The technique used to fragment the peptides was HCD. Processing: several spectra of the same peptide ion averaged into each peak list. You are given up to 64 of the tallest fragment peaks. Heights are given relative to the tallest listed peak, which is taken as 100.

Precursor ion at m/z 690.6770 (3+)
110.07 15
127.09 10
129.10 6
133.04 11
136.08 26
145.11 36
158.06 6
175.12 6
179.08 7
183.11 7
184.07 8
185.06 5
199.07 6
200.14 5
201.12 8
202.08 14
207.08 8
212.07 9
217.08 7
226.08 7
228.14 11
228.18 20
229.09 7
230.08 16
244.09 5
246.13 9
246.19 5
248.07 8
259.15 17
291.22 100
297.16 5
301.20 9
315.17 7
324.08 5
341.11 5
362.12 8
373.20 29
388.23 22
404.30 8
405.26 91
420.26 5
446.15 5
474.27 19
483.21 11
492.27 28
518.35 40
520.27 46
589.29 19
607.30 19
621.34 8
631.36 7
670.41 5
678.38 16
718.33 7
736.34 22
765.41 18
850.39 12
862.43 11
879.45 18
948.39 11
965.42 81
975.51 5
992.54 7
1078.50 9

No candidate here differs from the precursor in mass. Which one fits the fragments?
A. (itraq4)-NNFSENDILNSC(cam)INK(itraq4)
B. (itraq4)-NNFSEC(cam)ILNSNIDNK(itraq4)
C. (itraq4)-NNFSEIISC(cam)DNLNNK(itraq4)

(A)

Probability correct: 99%
Matched peaks:
133.04: immonium C(cam)
145.11: tag ion
184.07: NS-H2O internal
199.07: SE-H2O internal
200.14: LN-CO internal
202.08: NS internal
217.08: SE internal
226.08: EN-H2O internal
228.14: LN internal
230.08: ND internal
244.09: EN internal
248.07: SC(cam) internal
259.15: b1
291.22: y1
297.16: LNS-H2O internal
315.17: LNS internal
362.12: NSC(cam) internal
373.20: b2
388.23: y2-NH3
405.26: y2
446.15: SEND internal
492.27: a3
518.35: y3
520.27: b3
589.29: b4-H2O
607.30: b4
678.38: y4
718.33: b5-H2O
736.34: b5
765.41: y5
850.39: b6
862.43: y6-NH3
879.45: y6
948.39: b7-NH3
965.42: b7
975.51: y7-NH3
992.54: y7
1078.50: b8